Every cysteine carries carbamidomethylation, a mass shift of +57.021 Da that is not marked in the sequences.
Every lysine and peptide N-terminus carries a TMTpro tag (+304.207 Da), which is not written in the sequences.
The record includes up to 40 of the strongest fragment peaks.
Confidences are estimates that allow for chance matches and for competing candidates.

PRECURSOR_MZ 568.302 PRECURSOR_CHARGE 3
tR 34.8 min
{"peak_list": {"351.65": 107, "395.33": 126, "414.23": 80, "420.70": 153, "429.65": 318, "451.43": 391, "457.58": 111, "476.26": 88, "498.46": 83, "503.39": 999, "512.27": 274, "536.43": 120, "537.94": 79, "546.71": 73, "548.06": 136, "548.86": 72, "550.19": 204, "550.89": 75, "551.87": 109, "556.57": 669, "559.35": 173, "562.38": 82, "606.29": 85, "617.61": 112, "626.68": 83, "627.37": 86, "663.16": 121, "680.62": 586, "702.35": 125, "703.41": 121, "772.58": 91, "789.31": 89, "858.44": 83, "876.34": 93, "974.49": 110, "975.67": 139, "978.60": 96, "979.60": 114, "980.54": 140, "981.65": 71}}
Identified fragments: {"y1": 451.43, "y3": 680.62, "y4(2+)": 414.23, "b2": 476.26, "b4": 702.35, "b5": 789.31, "b5(2+)": 395.33, "b6": 876.34, "b7(2+)": 512.27, "b9(2+)": 626.68, "b6-H2O": 858.44, "b6-H2O(2+)": 429.65, "b7-H2O(2+)": 503.39, "precursor-H2O(3+)": 562.38}
Peptide candidates:
1. GNPESSFNDK, 0.99
Molecular formula: C61[13C]14H117N15[15N]4O25 | Explained intensity: 50% | Protein match: Cytochrome P450 2D26 (Cyp2d26, Q8CIM7) | Location: 287-296 | Organism: Mus musculus | Observed mass: 1701.884 Da | Order taken from the database: G1-N2, P3-E4, N8-D9

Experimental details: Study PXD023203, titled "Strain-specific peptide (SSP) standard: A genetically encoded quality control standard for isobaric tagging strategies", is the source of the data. The sample under study is from Mus musculus. Recorded for this sample: material: liver; mixed channels: liver from 8 mouse strains (129S1/SvImJ, A/J, C57BL/6J, CAST/EiJ, NOD/ShiLtJ, NZO/HlLtJ, PWK/PhJ, WSB/EiJ). The digest was prepared with trypsin. The spectra come from Orbitrap Eclipse, and fragmentation was by CID. The fragment scans are low resolution (about ±0.5 m/z).